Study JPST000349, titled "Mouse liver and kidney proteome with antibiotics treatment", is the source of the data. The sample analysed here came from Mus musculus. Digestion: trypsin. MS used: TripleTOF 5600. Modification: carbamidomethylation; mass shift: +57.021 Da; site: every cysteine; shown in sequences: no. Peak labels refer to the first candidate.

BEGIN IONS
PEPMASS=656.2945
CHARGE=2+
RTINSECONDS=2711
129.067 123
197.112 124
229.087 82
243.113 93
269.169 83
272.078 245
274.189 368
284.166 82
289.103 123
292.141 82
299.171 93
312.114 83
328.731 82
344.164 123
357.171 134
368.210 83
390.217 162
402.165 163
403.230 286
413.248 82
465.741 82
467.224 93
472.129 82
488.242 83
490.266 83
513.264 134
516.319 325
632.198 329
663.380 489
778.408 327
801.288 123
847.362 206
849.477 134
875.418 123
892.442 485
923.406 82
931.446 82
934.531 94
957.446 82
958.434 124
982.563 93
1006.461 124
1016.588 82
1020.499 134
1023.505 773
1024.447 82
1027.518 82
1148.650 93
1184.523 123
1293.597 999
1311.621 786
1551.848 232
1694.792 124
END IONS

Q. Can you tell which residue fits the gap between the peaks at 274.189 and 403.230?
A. The spacing of 129.041 matches glutamate (E), whose residue mass is 129.043.

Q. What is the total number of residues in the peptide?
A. 10 residues long.

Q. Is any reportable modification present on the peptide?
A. No, there is none to report.

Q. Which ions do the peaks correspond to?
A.
274.189 y2 +VR
403.230 y3 +E
516.319 y4 +L
663.380 y5 +F
778.408 y6 +D
892.442 y7 +N
1023.505 y8 +M
875.418 y7-NH3
1006.461 y8-NH3

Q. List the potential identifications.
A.
- QCMNDFLEVR [very high]

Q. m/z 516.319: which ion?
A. What appears at m/z 516.319 is y4, namely the last 4 residues (LEVR), charge 1+.

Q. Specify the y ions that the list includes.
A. y2, y3, y4, y5, y6, y7 and y8.

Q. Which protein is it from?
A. Cubilin (Cubn, Q9JLB4), residues 3447 to 3456.